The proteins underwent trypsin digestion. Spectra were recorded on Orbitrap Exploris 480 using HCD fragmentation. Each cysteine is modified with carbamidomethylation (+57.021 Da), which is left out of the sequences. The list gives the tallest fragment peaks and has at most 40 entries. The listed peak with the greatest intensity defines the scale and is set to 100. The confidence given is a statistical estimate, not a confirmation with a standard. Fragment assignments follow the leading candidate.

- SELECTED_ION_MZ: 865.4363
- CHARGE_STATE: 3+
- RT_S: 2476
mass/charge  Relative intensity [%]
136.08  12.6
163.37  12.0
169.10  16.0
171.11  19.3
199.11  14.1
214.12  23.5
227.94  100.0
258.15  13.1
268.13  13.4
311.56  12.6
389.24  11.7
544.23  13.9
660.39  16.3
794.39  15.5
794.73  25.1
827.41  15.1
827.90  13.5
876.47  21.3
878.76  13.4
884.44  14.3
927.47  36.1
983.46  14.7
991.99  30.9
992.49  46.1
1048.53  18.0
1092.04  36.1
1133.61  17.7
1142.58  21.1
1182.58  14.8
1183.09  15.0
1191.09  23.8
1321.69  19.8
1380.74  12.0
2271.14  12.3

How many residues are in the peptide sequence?
24 residues.

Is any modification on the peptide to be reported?
None to report.

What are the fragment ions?
389.24	y3 +LEK
660.39	y6 +SAL
876.47	y8 +TD
1133.61	y10 +EK
1321.69	y12 +ST
827.41	y15 2+ +NSM
927.47	y17 2+ +SI
991.99	y18 2+ +E
1048.53	y19 2+ +L
1092.04	y20 2+ +S
1191.09	y22 2+ +PT
214.12	b2 +VN
1142.58	b11
258.15	y2-H2O
983.46	y18-NH3 2+
1182.58	y22-NH3 2+
171.11	int(PT-CO)
199.11	int(PT)
992.49	y18 2+ isotope

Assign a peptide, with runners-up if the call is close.
VNPTSLESINSMSTEKTDSALLEK 0.99